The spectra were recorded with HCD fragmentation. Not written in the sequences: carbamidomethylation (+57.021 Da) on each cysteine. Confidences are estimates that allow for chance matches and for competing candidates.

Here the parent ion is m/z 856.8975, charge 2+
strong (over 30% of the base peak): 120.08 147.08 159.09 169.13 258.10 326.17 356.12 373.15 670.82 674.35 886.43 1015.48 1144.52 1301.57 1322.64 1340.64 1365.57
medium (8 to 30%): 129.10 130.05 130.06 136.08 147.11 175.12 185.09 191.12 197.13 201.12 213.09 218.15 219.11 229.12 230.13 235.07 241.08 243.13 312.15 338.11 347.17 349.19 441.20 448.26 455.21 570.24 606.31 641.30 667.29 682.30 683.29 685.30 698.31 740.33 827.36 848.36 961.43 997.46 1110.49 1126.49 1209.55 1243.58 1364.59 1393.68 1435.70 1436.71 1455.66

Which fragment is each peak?
129.10 y1-H2O; 147.11 y1; 159.09 imm. W; 169.13 PV-CO internal; 185.09 DP-CO internal; 197.13 PV internal; 201.12 y2-NH3; 213.09 DP internal; 218.15 y2; 229.12 VE internal; 230.13 a2; 312.15 DPV internal; 326.17 PVE internal; 349.19 y3; 373.15 b3; 441.20 DPVE internal; 448.26 y4; 455.21 PVEE internal; 667.29 PVEEPD internal; 670.82 y12++; 674.35 y6; 698.31 b6; 827.36 b7; 886.43 y8; 997.46 y9-H2O; 1015.48 y9; 1126.49 y10-H2O; 1144.52 y10; 1243.58 y11; 1322.64 y12-H2O; 1340.64 y12; 1364.59 b12; 1455.66 y13

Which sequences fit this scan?
WADPVEEPDPEVMAK [99%]

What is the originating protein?
Heterogeneous nuclear ribonucleoprotein R (HNRNPR, O43390), residues 325 to 339.

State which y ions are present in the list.
y1, y2, y3, y4, y6, y8, y9, y10, y11, y12 and y13.

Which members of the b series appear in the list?
b3, b6, b7 and b12.

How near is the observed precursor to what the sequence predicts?
Referenced to the computed m/z of 856.8954, the error is +2.4 ppm.